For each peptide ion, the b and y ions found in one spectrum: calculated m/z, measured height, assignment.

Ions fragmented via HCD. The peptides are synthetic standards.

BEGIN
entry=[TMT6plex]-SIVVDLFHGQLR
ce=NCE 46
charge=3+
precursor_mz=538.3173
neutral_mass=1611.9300
#质荷比 | 相对强度 | 归属
175.119 | 30 | y1
288.203 | 6 | y2
305.675 | 28 | y5^2
317.202 | 46 | b1
379.209 | 1 | y6^2
416.262 | 6 | y3
430.286 | 85 | b2
473.283 | 74 | y4
529.355 | 82 | b3
610.342 | 41 | y5
628.423 | 19 | b4
743.450 | 100 | b5
757.410 | 15 | y6
856.534 | 7 | b6
870.494 | 6 | y7
985.521 | 4 | y8
1003.603 | 1 | b7
1084.590 | 1 | y9
END

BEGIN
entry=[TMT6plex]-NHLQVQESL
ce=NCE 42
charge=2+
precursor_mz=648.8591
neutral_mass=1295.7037
#质荷比 | 相对强度 | 归属
110.071 | 3 | immonium H
132.102 | 9 | y1
219.134 | 10 | y2
344.213 | 25 | b1
361.711 | 83 | b4^2
411.245 | 11 | b5^2
475.274 | 2 | b6^2
481.272 | 100 | b2
594.356 | 57 | b3
722.415 | 30 | b4
821.483 | 7 | b5
END

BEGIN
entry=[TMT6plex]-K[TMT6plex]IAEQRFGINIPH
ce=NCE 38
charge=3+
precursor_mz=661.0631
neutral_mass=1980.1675
#质荷比 | 相对强度 | 归属
156.077 | 100 | y1
253.130 | 72 | y2
294.218 | 6 | b1^2
350.760 | 3 | b2^2
386.278 | 2 | b3^2
450.800 | 5 | b4^2
514.829 | 3 | b5^2
587.428 | 10 | b1
592.879 | 7 | b6^2
694.924 | 7 | b8^2
700.512 | 2 | b2
751.466 | 10 | b9^2
771.549 | 2 | b3
808.488 | 88 | b10^2
865.030 | 4 | b11^2
900.592 | 7 | b4
END

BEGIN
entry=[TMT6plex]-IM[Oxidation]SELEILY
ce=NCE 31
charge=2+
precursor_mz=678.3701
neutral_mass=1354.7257
#质荷比 | 相对强度 | 归属
182.081 | 4 | y1
295.165 | 11 | y2
343.254 | 3 | b1
490.290 | 3 | b2
577.322 | 2 | b3
706.364 | 23 | b4
819.448 | 18 | b5
948.491 | 100 | b6
1061.575 | 43 | b7
1174.659 | 3 | b8
END

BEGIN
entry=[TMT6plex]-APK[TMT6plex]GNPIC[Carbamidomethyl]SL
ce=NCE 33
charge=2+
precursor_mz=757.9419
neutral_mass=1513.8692
#质荷比 | 相对强度 | 归属
219.134 | 3 | y2
301.207 | 43 | b1
379.165 | 17 | y3
463.795 | 62 | b5^2
512.321 | 33 | b6^2
568.863 | 100 | b7^2
589.301 | 14 | y5
607.842 | 6 | y9^2
648.879 | 79 | b8^2
692.395 | 38 | b9^2
755.518 | 3 | b3
812.539 | 3 | b4
926.582 | 20 | b5
1023.635 | 2 | b6
1117.624 | 1 | y8
1136.719 | 7 | b7
1214.677 | 27 | y9
END

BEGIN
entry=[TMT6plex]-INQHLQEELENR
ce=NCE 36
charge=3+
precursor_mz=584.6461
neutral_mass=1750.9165
#质荷比 | 相对强度 | 归属
175.119 | 15 | y1
289.162 | 19 | y2
343.254 | 8 | b1
361.711 | 49 | b4^2
418.204 | 3 | y3
418.253 | 11 | b5^2
457.297 | 15 | b2
482.282 | 11 | b6^2
531.289 | 13 | y4
546.804 | 10 | b7^2
585.356 | 100 | b3
611.325 | 15 | b8^2
660.331 | 15 | y5
667.867 | 1 | b9^2
722.415 | 26 | b4
732.388 | 3 | b10^2
789.374 | 34 | y6
835.499 | 5 | b5
917.432 | 44 | y7
1030.516 | 25 | y8
END

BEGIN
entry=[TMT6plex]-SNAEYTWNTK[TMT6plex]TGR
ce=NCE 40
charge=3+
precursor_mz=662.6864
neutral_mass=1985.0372
#质荷比 | 相对强度 | 归属
175.119 | 36 | y1
232.140 | 11 | y2
317.202 | 21 | b1
333.188 | 13 | y3
345.727 | 4 | y4^2
396.250 | 5 | y5^2
431.245 | 29 | b2
453.272 | 4 | y6^2
502.282 | 40 | b3
546.312 | 10 | y7^2
596.835 | 7 | y8^2
631.325 | 100 | b4
678.367 | 16 | y9^2
690.446 | 7 | y4
742.888 | 5 | y10^2
778.407 | 8 | y11^2
791.494 | 10 | y5
794.388 | 47 | b5
827.435 | 7 | b10^2
835.428 | 9 | y12^2
895.436 | 38 | b6
905.537 | 20 | y6
1081.515 | 4 | b7
1091.616 | 19 | y7
1192.664 | 17 | y8
1195.558 | 8 | b8
1296.606 | 4 | b9
1355.727 | 12 | y9
1484.770 | 5 | y10
1555.807 | 3 | y11
END

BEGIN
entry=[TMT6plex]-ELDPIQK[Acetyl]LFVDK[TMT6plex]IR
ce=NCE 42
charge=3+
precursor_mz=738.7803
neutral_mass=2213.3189
#质荷比 | 相对强度 | 归属
175.119 | 19 | y1
288.203 | 3 | y2
323.234 | 25 | y3^2
359.213 | 28 | b1
380.748 | 2 | y4^2
430.282 | 1 | y5^2
472.297 | 15 | b2
503.816 | 3 | y6^2
548.316 | 5 | b7^2
560.358 | 3 | y7^2
587.324 | 100 | b3
645.461 | 15 | y3
684.377 | 14 | b4
709.440 | 4 | y9^2
760.488 | 6 | y4
765.982 | 1 | y10^2
797.461 | 14 | b5
814.508 | 18 | y11^2
859.556 | 7 | y5
872.022 | 1 | y12^2
925.519 | 8 | b6
1006.625 | 13 | y6
1095.625 | 3 | b7
1119.709 | 9 | y7
1208.709 | 1 | b8
1289.814 | 5 | y8
1417.873 | 4 | y9
1628.010 | 1 | y11
END